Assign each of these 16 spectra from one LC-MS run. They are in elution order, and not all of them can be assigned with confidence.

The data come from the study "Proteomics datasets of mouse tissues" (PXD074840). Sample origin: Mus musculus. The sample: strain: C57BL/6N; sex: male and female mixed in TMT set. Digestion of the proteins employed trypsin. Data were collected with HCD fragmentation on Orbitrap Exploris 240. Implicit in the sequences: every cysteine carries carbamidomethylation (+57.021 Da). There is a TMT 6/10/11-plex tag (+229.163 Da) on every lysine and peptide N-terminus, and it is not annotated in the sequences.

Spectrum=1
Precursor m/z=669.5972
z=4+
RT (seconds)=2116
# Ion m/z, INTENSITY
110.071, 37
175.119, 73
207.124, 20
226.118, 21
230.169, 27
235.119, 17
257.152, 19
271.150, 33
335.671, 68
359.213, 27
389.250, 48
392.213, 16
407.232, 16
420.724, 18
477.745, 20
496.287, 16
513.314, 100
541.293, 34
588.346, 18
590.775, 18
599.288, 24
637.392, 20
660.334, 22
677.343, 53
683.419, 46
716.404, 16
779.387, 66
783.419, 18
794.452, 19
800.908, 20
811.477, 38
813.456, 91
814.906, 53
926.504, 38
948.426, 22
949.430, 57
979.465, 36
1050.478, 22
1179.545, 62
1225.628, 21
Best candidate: GDYKDNSDFGAPHPQVQSVR
Assignment confidence: probable, 90%
Identified fragments:
110.071  imm H
175.119  y1+
226.118  internal GAP
230.169  intact tag
407.232  y7++
588.346  y5+
677.343  b8++
716.404  y6+
779.387  b10++
813.456  y7+
814.906  b11++

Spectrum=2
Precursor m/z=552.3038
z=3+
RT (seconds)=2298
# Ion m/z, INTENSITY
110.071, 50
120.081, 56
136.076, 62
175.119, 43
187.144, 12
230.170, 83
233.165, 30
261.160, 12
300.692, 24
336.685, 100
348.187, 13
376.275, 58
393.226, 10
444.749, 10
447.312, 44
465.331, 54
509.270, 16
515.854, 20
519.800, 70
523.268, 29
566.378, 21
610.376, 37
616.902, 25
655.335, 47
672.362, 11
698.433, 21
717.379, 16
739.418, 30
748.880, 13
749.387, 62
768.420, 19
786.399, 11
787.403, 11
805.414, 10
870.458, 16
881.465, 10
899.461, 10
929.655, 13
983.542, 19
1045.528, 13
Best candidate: GRNDLMEYAK
Assignment confidence: secure, 99%
Identified fragments:
136.076  imm Y
230.170  intact tag
336.685  b4++
376.275  y1+
393.226  b5++
447.312  y2+
523.268  b7++
610.376  y3+
655.335  b4-NH3+
672.362  b4+
739.418  y4+
768.420  b5-NH3+
870.458  y5+
899.461  b6-NH3+
983.542  y6+
1045.528  b7+

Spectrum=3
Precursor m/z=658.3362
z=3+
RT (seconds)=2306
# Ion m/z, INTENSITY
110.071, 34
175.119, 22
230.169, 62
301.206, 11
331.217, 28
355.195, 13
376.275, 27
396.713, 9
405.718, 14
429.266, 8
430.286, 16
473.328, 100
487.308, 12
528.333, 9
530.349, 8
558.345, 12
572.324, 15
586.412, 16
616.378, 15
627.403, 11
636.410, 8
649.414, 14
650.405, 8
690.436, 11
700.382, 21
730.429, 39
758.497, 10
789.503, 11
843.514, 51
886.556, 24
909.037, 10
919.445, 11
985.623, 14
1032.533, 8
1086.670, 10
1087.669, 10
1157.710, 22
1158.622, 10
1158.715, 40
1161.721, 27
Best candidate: NEVHTMLGQSTEEIR
Assignment confidence: probable, 90%
Identified fragments:
110.071  imm H
175.119  y1+
230.169  intact tag
355.195  b4++
396.713  b5-H2O++
405.718  b5++
572.324  b3+
919.445  y8+
1032.533  y9+

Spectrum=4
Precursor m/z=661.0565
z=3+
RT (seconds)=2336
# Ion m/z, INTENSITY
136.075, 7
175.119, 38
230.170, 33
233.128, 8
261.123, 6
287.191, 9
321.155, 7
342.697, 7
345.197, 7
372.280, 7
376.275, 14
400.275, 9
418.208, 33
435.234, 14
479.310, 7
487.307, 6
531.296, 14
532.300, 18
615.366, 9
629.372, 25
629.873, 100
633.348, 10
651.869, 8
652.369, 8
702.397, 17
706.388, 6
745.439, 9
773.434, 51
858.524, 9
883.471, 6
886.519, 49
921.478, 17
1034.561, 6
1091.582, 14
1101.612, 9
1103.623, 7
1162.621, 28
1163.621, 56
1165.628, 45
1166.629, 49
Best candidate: KVVGDVAYDEAK
Assignment confidence: uncertain, 40%
Identified fragments:
136.075  imm Y
230.170  intact tag
376.275  y1+
479.310  b5++
Probably co-isolated: GLSQSALPYR (2+), giving y1+ 175.119, b2+ 400.275, y3+ 435.234, b3+ 487.307, b4+ 615.366, b5+ 702.397, y6+ 706.388, b6+ 773.434, b7+ 886.519, y8+ 921.478, y9+ 1034.561

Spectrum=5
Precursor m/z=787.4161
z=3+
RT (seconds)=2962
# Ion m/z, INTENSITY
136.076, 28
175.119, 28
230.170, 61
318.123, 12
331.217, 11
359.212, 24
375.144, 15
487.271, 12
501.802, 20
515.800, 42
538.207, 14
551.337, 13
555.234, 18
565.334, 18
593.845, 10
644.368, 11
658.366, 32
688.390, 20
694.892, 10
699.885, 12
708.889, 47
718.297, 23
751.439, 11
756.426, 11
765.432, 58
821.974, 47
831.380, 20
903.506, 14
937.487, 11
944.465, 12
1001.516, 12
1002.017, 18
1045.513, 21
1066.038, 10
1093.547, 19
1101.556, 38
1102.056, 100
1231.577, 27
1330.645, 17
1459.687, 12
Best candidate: EQGKEVGETLLYYGCR
Assignment confidence: secure, 99%
Identified fragments:
136.076  imm Y
175.119  y1+
230.170  intact tag
318.123  y2-NH3+
331.217  a1+
359.212  b1+
375.144  y3-NH3+
487.271  b2+
515.800  b5++
538.207  y4-NH3+
555.234  y4+
565.334  b6++
593.845  b7++
658.366  b8++
699.885  b9-H2O++
708.889  b9++
718.297  y5+
756.426  b10-H2O++
765.432  b10++
821.974  b11++
831.380  y6+
903.506  b12++
937.487  y14++
944.465  y7+
1001.516  y15++
1002.017  y15++ M+1
1045.513  y8+
1231.577  y10+
1330.645  y11+
1459.687  y12+

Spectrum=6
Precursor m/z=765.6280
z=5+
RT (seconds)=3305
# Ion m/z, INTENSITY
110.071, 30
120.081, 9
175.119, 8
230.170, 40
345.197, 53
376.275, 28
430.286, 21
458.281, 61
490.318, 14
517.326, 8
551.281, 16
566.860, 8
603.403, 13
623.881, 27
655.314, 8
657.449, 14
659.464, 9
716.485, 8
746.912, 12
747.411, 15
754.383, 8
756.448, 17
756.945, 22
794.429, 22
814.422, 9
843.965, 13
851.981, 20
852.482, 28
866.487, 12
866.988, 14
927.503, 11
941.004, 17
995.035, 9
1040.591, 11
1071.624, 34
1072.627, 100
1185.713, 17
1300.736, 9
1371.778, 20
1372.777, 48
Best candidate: KTFPTVNPTTGEVIGHVAEGDRADVDLAVK
Assignment confidence: probable, 90%
Identified fragments:
110.071  imm H
120.081  imm F
230.170  intact tag
376.275  y1+
517.326  b5++
566.860  b6++
623.881  b7++
659.464  y4+
794.429  y13++
843.965  y14++
866.487  b12++
866.988  b12++ M+1
941.004  y16++

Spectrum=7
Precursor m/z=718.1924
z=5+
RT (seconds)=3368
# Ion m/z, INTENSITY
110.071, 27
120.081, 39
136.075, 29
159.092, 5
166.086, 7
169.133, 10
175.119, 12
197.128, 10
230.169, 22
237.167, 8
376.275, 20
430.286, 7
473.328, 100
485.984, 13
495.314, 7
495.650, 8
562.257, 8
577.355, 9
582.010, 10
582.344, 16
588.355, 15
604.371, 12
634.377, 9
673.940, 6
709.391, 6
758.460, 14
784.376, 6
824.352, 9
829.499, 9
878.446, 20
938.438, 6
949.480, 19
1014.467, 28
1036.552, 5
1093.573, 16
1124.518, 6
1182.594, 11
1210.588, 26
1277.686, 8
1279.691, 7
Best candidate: SIFGEDALANVSIEKPVHQGPDAAVTGHIR
Assignment confidence: probable, 90%
Identified fragments:
110.071  imm H
120.081  imm F
175.119  y1+
230.169  intact tag
430.286  b2+
577.355  b3+
634.377  b4+
878.446  b6+
949.480  b7+
1036.552  y10+
1093.573  y11+

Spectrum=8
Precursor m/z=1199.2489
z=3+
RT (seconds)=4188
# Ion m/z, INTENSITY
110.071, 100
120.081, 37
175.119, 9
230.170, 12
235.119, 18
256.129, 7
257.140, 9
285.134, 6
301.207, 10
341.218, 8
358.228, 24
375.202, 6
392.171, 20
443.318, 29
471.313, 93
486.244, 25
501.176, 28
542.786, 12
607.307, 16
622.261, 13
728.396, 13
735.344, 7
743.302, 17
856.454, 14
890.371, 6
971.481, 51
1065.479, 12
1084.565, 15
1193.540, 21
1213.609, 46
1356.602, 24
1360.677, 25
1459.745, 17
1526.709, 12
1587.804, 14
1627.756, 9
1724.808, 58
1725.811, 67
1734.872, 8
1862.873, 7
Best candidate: AGLPCQDLEFVQFHPTGIYGAGCLITEGCR
Assignment confidence: secure, 99%
Identified fragments:
110.071  imm H
120.081  imm F
175.119  y1+
230.170  intact tag
235.119  internal HP
256.129  internal PTG
257.140  internal FH-CO
285.134  internal FH
301.207  b1+
358.228  b2+
375.202  internal FVQ
392.171  y3+
443.318  a3+
471.313  b3+
501.176  internal PCQD
622.261  y5+
728.396  b5+
735.344  y6+
743.302  internal PCQDLE
856.454  b6+
971.481  b7+
1065.479  y9+
1084.565  b8+
1193.540  y11+
1213.609  b9+
1356.602  y12+
1360.677  b10+
1459.745  b11+
1526.709  y14+
1587.804  b12+
1627.756  y15+
1724.808  y16+
1725.811  y16+ M+1
1734.872  b13+

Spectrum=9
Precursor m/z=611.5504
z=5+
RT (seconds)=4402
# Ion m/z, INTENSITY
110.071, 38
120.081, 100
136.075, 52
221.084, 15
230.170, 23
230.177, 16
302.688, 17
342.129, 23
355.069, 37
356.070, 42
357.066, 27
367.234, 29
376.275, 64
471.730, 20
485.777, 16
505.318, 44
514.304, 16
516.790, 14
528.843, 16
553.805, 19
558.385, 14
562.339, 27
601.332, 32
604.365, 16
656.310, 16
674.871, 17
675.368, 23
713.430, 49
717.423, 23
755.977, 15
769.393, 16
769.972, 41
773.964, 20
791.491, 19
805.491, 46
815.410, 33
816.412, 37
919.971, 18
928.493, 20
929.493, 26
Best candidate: KLQLDYVDLYIMHYPVPMK
Assignment confidence: probable, 90%
Identified fragments:
110.071  imm H
136.075  imm Y
230.170  intact tag
302.688  y3++
376.275  y1+
528.843  b5++
604.365  y3+
717.423  b8++
773.964  b9++

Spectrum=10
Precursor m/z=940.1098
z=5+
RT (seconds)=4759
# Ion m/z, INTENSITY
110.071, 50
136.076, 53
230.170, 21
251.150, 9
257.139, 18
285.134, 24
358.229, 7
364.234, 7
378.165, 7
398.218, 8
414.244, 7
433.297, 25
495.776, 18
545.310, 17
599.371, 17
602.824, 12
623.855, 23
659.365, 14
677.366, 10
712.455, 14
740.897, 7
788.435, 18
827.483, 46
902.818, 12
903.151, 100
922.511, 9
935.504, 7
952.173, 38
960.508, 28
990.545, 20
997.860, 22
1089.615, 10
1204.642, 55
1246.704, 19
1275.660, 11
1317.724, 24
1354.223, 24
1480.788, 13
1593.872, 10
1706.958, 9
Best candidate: QLQLDYVDLYLIHFPMAMKPGENYLPKDENGK
Assignment confidence: probable, 90%
Identified fragments:
110.071  imm H
136.076  imm Y
230.170  intact tag
251.150  internal IH
257.139  internal HF-CO
285.134  internal HF
358.229  b1+
364.234  internal LIH
378.165  internal DYV
398.218  internal IHF
433.297  y2+
599.371  b3+
712.455  b4+
788.435  internal PMAMK
827.483  b5+
902.818  y18+++
922.511  b13++
990.545  b6+
1089.615  b7+
1204.642  b8+
1317.724  b9+
1480.788  b10+
1593.872  b11+
1706.958  b12+

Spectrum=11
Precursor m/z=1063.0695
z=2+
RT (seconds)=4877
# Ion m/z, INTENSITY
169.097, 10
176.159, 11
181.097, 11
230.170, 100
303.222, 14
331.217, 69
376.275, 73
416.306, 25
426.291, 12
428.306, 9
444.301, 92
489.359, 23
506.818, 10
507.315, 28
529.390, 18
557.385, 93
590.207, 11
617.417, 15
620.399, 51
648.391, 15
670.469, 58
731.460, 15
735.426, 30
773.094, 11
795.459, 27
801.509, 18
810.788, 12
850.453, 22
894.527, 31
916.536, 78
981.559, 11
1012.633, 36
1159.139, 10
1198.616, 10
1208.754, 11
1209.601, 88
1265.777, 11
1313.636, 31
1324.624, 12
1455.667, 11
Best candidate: TIILMDPFDDDLMK
Assignment confidence: secure, 99%
Identified fragments:
230.170  intact tag
303.222  a1+
331.217  b1+
376.275  y1+
416.306  a2+
426.291  b2-H2O+
444.301  b2+
507.315  y2+
529.390  a3+
557.385  b3+
590.207  internal PFDDD
620.399  y3+
670.469  b4+
735.426  y4+
801.509  b5+
850.453  y5+
916.536  b6+
1209.601  y8+
1324.624  y9+
1455.667  y10+

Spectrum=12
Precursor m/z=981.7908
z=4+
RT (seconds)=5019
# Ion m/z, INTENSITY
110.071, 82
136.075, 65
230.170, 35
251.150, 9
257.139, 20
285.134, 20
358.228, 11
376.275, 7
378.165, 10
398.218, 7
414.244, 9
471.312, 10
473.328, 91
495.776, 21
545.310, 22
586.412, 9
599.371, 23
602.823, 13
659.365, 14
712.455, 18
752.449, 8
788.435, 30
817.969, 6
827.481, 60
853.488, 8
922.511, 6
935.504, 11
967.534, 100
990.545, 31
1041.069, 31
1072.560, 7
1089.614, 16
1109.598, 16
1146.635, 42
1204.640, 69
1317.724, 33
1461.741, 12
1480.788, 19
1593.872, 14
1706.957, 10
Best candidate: QLQLDYVDLYLIHFPMAMKPGENYLPK
Assignment confidence: secure, 99%
Identified fragments:
110.071  imm H
136.075  imm Y
230.170  intact tag
251.150  internal IH
257.139  internal HF-CO
285.134  internal HF
358.228  b1+
376.275  y1+
378.165  internal DYV
398.218  internal IHF
471.312  b2+
473.328  y2+
586.412  y3+
599.371  b3+
712.455  b4+
752.449  y9++
788.435  internal PMAMK
817.969  y10++
827.481  b5+
853.488  y11++
922.511  b13++
967.534  y13++
990.545  b6+
1041.069  y14++
1089.614  b7+
1109.598  y15++
1146.635  y8+
1204.640  b8+
1317.724  b9+
1480.788  b10+
1593.872  b11+
1706.957  b12+

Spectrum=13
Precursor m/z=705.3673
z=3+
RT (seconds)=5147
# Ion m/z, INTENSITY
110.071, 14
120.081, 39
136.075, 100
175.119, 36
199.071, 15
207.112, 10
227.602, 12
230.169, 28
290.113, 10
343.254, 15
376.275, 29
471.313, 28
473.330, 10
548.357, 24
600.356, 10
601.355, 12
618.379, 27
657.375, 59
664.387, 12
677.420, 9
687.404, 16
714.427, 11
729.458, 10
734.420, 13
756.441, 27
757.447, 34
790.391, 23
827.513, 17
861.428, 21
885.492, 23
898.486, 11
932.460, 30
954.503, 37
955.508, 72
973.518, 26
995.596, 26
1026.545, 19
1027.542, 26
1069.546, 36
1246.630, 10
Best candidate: IGAFSYGSGLAASFFSFR
Assignment confidence: secure, 99%
Identified fragments:
120.081  imm F
136.075  imm Y
175.119  y1+
230.169  intact tag
343.254  b1+
471.313  b3+
618.379  b4+
687.404  b5-H2O+
790.391  y6+
861.428  y7+
932.460  y8+
1027.542  y9-H2O+
1069.546  b9+
1246.630  y12+
Probably co-isolated: IQEGVESLAGYADIFLR (3+), giving y4+ 548.357, b3+ 600.356, b4+ 657.375, y6+ 734.420, b5+ 756.441, b6+ 885.492, y8+ 954.503

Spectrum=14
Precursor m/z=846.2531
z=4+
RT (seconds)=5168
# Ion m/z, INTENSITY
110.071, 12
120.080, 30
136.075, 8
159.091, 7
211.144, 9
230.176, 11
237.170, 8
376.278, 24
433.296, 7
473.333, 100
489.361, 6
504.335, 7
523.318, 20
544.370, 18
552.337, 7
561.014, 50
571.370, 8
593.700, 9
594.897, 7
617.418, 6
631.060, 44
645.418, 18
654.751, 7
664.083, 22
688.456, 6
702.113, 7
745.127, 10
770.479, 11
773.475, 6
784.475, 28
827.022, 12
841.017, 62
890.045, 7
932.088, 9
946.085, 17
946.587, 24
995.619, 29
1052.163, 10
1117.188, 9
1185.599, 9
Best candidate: LLDFIKHNQLPLVIEFTEQTAPK
Assignment confidence: secure, 99%
Identified fragments:
110.071  imm H
120.080  imm F
211.144  internal LP
237.170  y2++
376.278  y1+
473.333  y2+
523.318  b9+++
544.370  y3+
561.014  b10+++
571.370  b3+
594.897  b6++
631.060  b12+++
645.418  y4+
664.083  b13+++
773.475  y5+
784.475  b9++
841.017  b10++
946.085  b12++
946.587  b12++ M+1
995.619  b13++
1052.163  b14++

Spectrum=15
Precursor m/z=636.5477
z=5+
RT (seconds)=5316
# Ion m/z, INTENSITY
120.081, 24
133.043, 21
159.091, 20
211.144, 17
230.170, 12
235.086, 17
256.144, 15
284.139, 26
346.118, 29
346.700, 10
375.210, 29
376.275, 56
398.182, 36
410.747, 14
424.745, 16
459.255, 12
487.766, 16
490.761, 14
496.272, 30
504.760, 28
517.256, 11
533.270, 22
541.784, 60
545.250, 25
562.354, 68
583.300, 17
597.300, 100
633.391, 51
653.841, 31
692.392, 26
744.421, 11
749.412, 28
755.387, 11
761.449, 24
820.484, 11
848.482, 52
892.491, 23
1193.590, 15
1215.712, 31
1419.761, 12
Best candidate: HEPVGVCGQIIPWNFPLLMQAWK
Assignment confidence: secure, 99%
Identified fragments:
120.081  imm F
133.043  imm C(cam)
159.091  imm W
211.144  internal IP
230.170  intact tag
256.144  internal PW-CO
284.139  internal PW
346.118  internal CGQ
346.700  b4++
375.210  b5++
376.275  y1+
398.182  internal PWN
424.745  b6++
496.272  b2+
504.760  b7++
533.270  b8++
545.250  internal PWNF
562.354  y2+
597.300  b9++
633.391  y3+
653.841  b10++
692.392  b4+
744.421  y4-NH3+
749.412  b5+
755.387  internal PWNFPL
761.449  y4+
820.484  a6+
848.482  b6+
892.491  y5+
1193.590  b9+
1215.712  y8+
1419.761  b11+

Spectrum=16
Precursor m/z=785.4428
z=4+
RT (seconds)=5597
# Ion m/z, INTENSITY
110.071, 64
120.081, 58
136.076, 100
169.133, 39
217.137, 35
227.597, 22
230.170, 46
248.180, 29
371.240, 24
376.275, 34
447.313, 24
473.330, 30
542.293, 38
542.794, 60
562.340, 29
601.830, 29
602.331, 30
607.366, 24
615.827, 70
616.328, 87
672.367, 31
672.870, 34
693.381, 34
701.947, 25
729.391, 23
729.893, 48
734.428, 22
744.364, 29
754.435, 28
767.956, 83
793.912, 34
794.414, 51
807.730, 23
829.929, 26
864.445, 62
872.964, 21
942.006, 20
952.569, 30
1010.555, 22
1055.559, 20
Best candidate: YLVELGCIKPLCDLLTVMDAK
Assignment confidence: probable, 85%
Identified fragments:
136.076  imm Y
230.170  intact tag
376.275  y1+
447.313  y2+
562.340  y3+
693.381  y4+
734.428  b4+
767.956  b9++
794.414  y12-NH3++
1010.555  b13++